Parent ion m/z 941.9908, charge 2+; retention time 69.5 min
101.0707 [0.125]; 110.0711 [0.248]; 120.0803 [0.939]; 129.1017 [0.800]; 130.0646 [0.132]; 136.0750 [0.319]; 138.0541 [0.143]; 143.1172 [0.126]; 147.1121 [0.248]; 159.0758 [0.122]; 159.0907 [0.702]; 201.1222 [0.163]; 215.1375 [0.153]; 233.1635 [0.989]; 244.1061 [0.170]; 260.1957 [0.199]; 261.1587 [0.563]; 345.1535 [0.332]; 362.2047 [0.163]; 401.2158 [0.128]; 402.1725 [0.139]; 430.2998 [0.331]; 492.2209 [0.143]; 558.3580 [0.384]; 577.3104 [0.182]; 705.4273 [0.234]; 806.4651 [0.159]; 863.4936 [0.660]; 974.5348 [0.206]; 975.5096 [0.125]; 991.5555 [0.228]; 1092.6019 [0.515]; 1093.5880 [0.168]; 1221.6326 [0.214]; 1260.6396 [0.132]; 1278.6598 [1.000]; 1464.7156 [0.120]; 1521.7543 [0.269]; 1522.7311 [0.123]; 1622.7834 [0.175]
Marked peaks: imm(Q) at 101.0707; imm(F) at 120.0803; y1-H2O at 129.1017; y1 at 147.1121; int. TG at 159.0758; imm(W) at 159.0907; int. IT at 215.1375; a2 at 233.1635; int. GW at 244.1061; y2 at 260.1957; b2 at 261.1587; int. TGW at 345.1535; b3 at 362.2047; b4-H2O at 401.2158; int. TGWG at 402.1725; y4 at 430.2998; y6 at 558.3580; y7 at 705.4273; y8 at 806.4651; y9 at 863.4936; y10-NH3 at 974.5348; y10 at 991.5555; y11 at 1092.6019; y12 at 1221.6326; y13-H2O at 1260.6396; y13 at 1278.6598; y15 at 1521.7543
Call: FITGWGETQGTFGAGLLK [very high, 99%]
Error: +2.4 ppm; Explained intensity: 82%; Bond coverage: 13 of 17; Organism: Homo sapiens; Measured neutral mass: 1881.967 Da

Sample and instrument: Species: Homo sapiens. Experimental condition: material: ejaculated spermatozoa. Ions fragmented via HCD.